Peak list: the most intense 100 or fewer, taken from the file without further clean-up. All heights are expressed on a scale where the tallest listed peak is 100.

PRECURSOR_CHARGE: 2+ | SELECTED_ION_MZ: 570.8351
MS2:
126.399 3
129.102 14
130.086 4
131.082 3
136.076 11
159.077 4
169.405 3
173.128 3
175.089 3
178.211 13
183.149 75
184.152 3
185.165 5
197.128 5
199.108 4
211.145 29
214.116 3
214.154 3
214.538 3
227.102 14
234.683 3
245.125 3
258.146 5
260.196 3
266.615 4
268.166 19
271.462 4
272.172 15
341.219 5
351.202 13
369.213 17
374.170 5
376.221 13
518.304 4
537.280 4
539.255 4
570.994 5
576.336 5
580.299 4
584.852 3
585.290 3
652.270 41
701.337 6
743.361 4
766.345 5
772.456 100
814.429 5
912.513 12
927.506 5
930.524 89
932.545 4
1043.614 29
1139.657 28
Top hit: PLGTPVSLTQK (prob. 0.99)
Calculated mass: 1139.6550 Da
Intensity explained: 66%
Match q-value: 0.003
Source protein: GPI transamidase component PIG-T (LOC113497015, A0A7E5VVE1)
Location: 537-547
Neutral mass: 1139.656 Da
Peak annotations:
mz,ion
772.456,y7
930.524,y9
183.149,a2
211.145,b2
1043.614,y10
268.166,b3
369.213,b4
129.102,y1-H2O
376.221,y3
351.202,b4-H2O
912.513,y9-H2O
197.128,int(PV)
341.219,a4
576.336,y5
258.146,y2-NH3
199.108,int(TP)
159.077,int(GT)
130.086,y1-NH3
184.152,a2 isotope
131.082,int(GT-CO)

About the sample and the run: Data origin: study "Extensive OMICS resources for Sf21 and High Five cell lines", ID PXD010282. The study's record names Spodoptera frugiperda and Trichoplusia ni. Conditions of this sample: strain: High Five; material: cells; extract: tryptic peptides, high pH reversed-phase prefractionated; method: MaxQuant Andromeda peak list, HCD FTMS. The enzyme used for digestion was trypsin. Fragment m/z values are singly charged equivalents where a charge could be assigned, and as recorded otherwise.